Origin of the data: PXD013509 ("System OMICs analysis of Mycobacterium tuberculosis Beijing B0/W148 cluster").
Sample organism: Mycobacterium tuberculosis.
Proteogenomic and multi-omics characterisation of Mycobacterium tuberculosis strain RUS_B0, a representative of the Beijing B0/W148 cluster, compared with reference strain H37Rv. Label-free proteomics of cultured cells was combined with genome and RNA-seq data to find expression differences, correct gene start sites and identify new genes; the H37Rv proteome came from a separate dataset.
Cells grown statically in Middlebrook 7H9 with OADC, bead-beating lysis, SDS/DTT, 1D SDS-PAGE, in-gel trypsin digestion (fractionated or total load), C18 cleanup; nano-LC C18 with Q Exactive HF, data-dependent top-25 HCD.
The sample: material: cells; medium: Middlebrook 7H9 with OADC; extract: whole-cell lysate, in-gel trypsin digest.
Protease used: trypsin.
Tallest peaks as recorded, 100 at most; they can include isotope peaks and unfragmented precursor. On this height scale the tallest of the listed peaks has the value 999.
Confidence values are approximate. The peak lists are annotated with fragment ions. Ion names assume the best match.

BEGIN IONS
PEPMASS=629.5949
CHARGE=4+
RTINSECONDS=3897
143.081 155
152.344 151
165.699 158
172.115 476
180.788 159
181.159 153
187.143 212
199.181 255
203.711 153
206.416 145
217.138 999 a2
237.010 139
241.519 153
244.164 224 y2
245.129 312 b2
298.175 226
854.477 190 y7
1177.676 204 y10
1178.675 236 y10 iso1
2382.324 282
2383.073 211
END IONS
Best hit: MLTTLAAEAALDHPLLVERPEPK
Match probability: 60%
Precursor neutral mass: 2514.350 Da